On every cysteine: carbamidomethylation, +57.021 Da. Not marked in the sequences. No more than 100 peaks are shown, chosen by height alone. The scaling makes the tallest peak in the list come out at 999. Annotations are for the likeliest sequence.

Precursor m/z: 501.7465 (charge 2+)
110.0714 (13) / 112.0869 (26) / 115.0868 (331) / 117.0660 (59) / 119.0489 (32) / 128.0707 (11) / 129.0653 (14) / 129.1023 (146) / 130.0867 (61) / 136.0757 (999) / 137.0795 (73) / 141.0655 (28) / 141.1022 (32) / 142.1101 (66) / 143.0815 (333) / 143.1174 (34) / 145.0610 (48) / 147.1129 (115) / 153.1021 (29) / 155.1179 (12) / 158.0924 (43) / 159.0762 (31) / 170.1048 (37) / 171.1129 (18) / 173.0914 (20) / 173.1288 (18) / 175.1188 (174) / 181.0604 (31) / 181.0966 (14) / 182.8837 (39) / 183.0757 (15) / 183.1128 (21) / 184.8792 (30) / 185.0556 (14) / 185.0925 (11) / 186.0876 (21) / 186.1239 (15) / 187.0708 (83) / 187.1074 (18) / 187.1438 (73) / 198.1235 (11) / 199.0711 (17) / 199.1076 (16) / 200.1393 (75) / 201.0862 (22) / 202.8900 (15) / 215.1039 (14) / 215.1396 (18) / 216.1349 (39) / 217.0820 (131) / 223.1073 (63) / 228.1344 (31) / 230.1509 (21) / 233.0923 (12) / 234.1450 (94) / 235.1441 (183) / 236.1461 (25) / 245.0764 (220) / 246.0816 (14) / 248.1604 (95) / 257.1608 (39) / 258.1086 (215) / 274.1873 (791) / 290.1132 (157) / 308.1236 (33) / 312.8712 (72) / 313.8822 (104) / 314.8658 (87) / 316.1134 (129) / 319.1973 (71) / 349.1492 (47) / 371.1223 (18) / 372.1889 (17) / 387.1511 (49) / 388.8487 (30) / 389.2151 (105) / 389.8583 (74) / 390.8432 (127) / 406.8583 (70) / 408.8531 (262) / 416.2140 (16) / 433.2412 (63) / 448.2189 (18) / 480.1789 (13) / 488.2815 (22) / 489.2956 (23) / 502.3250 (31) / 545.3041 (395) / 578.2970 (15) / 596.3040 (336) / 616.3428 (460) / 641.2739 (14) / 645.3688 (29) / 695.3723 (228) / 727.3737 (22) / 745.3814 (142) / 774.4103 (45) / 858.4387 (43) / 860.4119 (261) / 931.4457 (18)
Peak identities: y2 = 274.1873 | y6 = 616.3428 | y5 = 545.3041 | b2 = 143.0815 | a2 = 115.0868 | y8 = 860.4119 | b3 = 258.1086 | y1 = 175.1188 | y7 = 745.3814 | ADE internal = 316.1134 | y3 = 389.2151 | b4 = 387.1511 | y1-17 = 158.0924 | y2-17 = 257.1608 | AGV internal = 228.1344 | imm. R-17 = 112.0869 | y7-18 = 727.3737 | y4 = 488.2815 | y9 = 931.4457 | y3-17 = 372.1889
Likeliest peptide: AADEAGVDVR (very strong)
Modified residues: none | Elemental formula: C40H67N13O17 | Monoisotopic mass: 1001.4778 Da | Precursor mass error: +0.7 ppm | Cleavages seen: 9 of 9 | Observed mass: 1001.478 Da | Order taken from the database: none

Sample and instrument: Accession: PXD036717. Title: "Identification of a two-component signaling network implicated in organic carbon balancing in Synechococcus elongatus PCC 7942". The sample was obtained from Synechococcus elongatus PCC 7942 = FACHB-805. The study looks for two-component signaling proteins in Synechococcus elongatus PCC 7942 that may sense sugar or energy status, using a strain engineered to export sucrose (CscB-SPS). Proximity labeling with APEX2 fused to RpaA, CikB, ManS or NblS mapped the protein interactors of each factor against the parent strain without the fusion. The runs here are combined search outputs for each bait-versus-control comparison. Sample conditions: strain: PCC 7942; material: cells; genotype: sucrose export strain (CscB-SPS); extract: streptavidin-enriched biotinylated proteins; comparison: ManS-APEX2 bait versus parent strain without fusion. The protease used was trypsin. Spectra from Q Exactive. Charge deconvolution was applied to those fragments whose charge was readable.